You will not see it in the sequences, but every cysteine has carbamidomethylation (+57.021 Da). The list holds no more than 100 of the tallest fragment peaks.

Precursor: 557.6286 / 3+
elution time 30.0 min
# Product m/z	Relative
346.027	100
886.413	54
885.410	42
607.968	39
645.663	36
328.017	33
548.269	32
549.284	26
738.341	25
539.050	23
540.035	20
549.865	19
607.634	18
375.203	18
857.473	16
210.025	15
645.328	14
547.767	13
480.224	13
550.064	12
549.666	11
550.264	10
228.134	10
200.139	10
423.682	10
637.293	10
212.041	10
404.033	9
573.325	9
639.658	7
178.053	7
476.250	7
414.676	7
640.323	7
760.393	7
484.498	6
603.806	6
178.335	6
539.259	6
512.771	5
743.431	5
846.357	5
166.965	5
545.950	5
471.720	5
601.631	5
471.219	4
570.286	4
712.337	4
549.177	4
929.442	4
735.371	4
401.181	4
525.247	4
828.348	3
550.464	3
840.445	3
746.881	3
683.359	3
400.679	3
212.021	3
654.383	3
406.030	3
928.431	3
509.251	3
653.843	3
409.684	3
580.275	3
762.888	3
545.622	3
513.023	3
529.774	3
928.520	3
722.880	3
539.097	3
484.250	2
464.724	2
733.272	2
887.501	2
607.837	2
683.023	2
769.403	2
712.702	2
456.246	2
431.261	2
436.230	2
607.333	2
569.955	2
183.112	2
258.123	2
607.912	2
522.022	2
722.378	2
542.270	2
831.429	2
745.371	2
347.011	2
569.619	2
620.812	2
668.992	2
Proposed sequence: LANEILDAANNTGGAVK
Probability: 0.90
Modified residues: none; Monoisotopic mass: 1669.8635 Da; Error: +0.3 ppm; Backbone bonds with an ion: 5 of 16; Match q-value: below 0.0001; Observed mass: 1669.864 Da
Peak identities: 431.261 [y5] | 509.251 [y11^2+] | 654.383 [b6] | 735.371 [y15-17^2+] | 760.393 [y8] | 769.403 [b7] | 831.429 [y9] | 840.445 [b8]

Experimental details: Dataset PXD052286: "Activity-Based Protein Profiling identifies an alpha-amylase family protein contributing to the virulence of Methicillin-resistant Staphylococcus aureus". This one is from Staphylococcus aureus. Activity-based protein profiling was used to find active retaining glycosidases in methicillin-resistant Staphylococcus aureus as possible drug targets. Live USA300 JE2 cells were labelled with a cocktail of three biotinylated glycosidase probes or with DMSO vehicle, in three biological replicates, and the probe-bound proteins were enriched on streptavidin and identified by LC-MS/MS. Candidate enzymes were then tested by CRISPRi silencing for growth, biofilm formation and virulence. The sample: strain: USA300 JE2; material: cells; medium: tryptic soy agar with 100 mM MgCl2; time: 24 h growth; extract: streptavidin enrichment of probe-labelled proteins. Digest: trypsin. Spectra were recorded on LTQ Orbitrap using CID fragmentation.